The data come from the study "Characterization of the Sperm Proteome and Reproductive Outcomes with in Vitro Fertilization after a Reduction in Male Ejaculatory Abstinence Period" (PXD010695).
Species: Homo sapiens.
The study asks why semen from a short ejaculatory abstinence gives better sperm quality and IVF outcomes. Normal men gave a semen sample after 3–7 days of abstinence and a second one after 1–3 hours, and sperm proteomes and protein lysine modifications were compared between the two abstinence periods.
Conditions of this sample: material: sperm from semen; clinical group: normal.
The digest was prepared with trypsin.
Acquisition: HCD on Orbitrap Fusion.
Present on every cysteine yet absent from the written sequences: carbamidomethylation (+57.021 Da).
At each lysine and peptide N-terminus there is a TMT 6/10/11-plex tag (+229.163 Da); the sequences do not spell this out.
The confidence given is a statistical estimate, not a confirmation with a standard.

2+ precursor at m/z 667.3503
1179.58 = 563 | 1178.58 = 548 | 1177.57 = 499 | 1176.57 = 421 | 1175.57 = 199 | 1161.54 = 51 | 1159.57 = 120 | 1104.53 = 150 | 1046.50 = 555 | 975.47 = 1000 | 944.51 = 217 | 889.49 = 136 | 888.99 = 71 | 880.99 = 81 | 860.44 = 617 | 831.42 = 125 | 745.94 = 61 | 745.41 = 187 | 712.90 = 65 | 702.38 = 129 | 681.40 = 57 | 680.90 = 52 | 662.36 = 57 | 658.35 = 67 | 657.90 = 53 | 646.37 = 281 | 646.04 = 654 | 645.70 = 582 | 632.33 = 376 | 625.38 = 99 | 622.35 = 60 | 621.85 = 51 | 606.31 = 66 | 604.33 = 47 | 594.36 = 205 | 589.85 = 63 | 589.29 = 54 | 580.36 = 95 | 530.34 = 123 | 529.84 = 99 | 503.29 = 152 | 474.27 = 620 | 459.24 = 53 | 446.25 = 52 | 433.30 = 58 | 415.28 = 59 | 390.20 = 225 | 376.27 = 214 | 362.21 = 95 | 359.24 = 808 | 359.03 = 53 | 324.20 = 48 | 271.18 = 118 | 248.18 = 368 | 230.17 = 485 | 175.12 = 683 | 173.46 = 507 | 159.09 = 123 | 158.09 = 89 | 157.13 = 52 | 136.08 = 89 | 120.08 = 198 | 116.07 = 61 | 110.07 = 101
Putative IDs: {"CLELDDAIR": 0.99}
Modifications: only the fixed ones
Calculated monoisotopic mass: 1332.6910 Da
Explained intensity: 47%
Cleavages seen: 8 of 8
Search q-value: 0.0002
Precursor neutral mass: 1332.686 Da
Order taken from the database: none
Marked peaks:
- 175.12: y1
- 359.24: y3
- 474.27: y4
- 589.29: y5
- 702.38: y6
- 831.42: y7
- 944.51: y8
- 390.20: b1
- 503.29: b2
- 632.33: b3
- 745.41: b4
- 860.44: b5
- 975.47: b6
- 1046.50: b7
- 158.09: y1-NH3
- 271.18: y2-NH3
- 362.21: a1
- 604.33: a3
- 658.35: precursor-H2O(2+)
- 230.17: tag ion